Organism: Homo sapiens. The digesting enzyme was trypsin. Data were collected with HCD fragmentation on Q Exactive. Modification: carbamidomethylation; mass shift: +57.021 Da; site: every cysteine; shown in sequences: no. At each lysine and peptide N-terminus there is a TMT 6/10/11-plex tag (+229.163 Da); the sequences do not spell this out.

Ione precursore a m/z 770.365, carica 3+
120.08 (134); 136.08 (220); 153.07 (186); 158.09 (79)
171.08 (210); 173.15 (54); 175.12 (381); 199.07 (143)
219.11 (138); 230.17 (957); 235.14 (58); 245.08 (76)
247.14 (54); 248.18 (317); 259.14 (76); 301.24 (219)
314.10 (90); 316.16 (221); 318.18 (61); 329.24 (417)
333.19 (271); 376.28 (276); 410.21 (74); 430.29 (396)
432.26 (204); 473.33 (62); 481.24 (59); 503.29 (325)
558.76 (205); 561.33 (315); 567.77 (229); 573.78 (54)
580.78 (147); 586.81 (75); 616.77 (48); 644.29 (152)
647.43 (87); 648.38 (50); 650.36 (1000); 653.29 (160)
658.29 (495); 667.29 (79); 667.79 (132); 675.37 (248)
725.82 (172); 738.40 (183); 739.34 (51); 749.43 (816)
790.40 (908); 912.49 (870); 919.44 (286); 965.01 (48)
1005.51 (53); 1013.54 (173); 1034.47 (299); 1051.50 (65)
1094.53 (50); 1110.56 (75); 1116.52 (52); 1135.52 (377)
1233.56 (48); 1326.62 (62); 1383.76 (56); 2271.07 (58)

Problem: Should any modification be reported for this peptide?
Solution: Yes; oxidation on M8.

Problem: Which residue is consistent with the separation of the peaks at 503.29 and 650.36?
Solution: The step is 147.07; phenylalanine (F) has residue mass 147.07 and matches it.

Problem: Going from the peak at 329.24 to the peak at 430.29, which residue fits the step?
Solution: The residue mass of threonine (T) is 101.05, which matches the gap of 101.05.

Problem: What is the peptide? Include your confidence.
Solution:
1. VTMNDEDM[Oxidation]DTYVFAVGTR [90%]

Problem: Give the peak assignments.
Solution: [(120.08, "imm F"), (136.08, "imm Y"), (158.09, "y1-NH3"), (175.12, "y1"), (219.11, "internal FA"), (230.17, "tag ion"), (245.08, "internal DE"), (247.14, "internal VF"), (259.14, "y2-NH3"), (301.24, "a1"), (316.16, "y3-NH3"), (318.18, "internal VFA"), (329.24, "b1"), (333.19, "y3"), (410.21, "internal YVF"), (430.29, "b2"), (432.26, "y4"), (481.24, "internal YVFA"), (503.29, "y5"), (561.33, "b3"), (650.36, "y6"), (675.37, "b4"), (749.43, "y7"), (790.40, "b5"), (912.49, "y8"), (919.44, "b6"), (1013.54, "y9"), (1034.47, "b7"), (1110.56, "y10-H2O")]

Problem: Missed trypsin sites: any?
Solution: It has none.

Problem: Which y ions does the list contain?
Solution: y1, y3, y4, y5, y6, y7, y8 and y9.

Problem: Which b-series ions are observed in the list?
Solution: b1, b2, b3, b4, b5, b6 and b7.

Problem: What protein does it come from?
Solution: PAT complex subunit CCDC47 (CCDC47, Q96A33), residues 249 to 266.